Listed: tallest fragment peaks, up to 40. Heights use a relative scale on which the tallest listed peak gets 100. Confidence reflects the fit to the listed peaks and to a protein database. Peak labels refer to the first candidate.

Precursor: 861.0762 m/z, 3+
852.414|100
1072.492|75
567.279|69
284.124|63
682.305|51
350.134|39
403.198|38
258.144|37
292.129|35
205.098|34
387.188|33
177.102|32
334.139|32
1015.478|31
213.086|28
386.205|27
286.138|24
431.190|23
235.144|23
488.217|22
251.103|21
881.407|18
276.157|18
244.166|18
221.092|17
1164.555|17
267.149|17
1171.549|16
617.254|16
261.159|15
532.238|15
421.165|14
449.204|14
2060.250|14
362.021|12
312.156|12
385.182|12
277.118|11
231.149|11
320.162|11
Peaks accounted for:
852.414 → y7
1072.492 → y9
567.279 → y4
284.124 → internal-PDA
682.305 → y5
350.134 → b3
258.144 → y2-H2O
292.129 → internal-YQ
205.098 → internal-GF
387.188 → y3-NH3
177.102 → internal-GF-CO
334.139 → internal-GFE
1015.478 → y8
213.086 → internal-PD
386.205 → y3-H2O
286.138 → internal-GLD
431.190 → b4-H2O
488.217 → b5-H2O
881.407 → b8
276.157 → y2
221.092 → internal-GY
449.204 → b4
312.156 → internal-VPD
277.118 → internal-FE
320.162 → internal-YVG
ID: ADYVGFEVPDAFVVGYGLDYQEK [0.90]
Modified residues: none | Molecular formula: C121H169N25O38 | Precursor error: +0.3 ppm | Intensity explained: 77% | Protein: Hypoxanthine phosphoribosyltransferase (hpt, A0A0B6AB37) | Position in protein: 140-162 | Organism: Priestia megaterium | Measured neutral mass: 2580.207 Da

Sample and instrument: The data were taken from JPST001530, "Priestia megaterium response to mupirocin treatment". The sample was prepared from Priestia megaterium NBRC 15308 = ATCC 14581. Recorded for this sample: strain: NBRC 15308 (ATCC 14581). The peptides come from proteins digested with trypsin. Instrument for these spectra: Q Exactive.